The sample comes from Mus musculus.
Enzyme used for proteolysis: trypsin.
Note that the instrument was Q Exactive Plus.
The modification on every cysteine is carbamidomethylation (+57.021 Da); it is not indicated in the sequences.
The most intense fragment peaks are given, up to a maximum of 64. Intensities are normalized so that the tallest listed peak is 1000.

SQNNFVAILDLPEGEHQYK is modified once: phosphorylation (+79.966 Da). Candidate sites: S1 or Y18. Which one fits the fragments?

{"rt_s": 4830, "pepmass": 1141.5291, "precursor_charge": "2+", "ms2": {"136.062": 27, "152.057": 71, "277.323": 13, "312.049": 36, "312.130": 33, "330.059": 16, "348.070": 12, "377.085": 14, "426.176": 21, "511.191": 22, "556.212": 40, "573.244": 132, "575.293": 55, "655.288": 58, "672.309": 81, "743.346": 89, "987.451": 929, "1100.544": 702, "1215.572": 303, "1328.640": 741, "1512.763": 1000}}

The modified residue is S1: S(ph)QNNFVAILDLPEGEHQYK. The ion evidence from y8 at 987.451, y11 at 1328.640 and y13 at 1512.763 matches a modified S1 and not a modification on Y18.

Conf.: firm
Peak assignments:
m/z 312.13: b3-98
m/z 426.18: b4-98
m/z 573.24: b5-98
m/z 575.29: y4
m/z 672.31: b6-98
m/z 743.35: b7-98
m/z 987.45: y8
m/z 1100.54: y9
m/z 1215.57: y10
m/z 1328.64: y11
m/z 1512.76: y13